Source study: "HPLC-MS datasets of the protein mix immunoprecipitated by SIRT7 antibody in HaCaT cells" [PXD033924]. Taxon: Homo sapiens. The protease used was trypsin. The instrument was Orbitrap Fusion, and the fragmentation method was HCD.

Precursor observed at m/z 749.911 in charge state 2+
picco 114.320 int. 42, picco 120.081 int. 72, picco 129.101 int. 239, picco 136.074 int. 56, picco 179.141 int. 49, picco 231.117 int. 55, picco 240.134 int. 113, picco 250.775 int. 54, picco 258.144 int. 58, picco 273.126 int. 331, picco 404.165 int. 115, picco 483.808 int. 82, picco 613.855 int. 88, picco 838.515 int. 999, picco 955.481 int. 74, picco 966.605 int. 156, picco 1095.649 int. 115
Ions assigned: 838.52 -> y(8) | 966.61 -> y(9) | 483.81 -> y(9)++ | 1095.65 -> y(10) | 613.86 -> y(11)++ | 273.13 -> b(2) | 404.17 -> b(3) | 231.12 -> int. VM | 240.13 -> int. EK-H2O | 258.14 -> int. EK
Putative peptide: (ac)-MVMEKPSPLLVGR
Estimated probability: 0.90
Next best: nothing close
Modifications: acetylation on the N-terminus
Formula: C66H115N17O18S2
Calculated mass: 1497.8047 Da
Observed mass: 1497.807 Da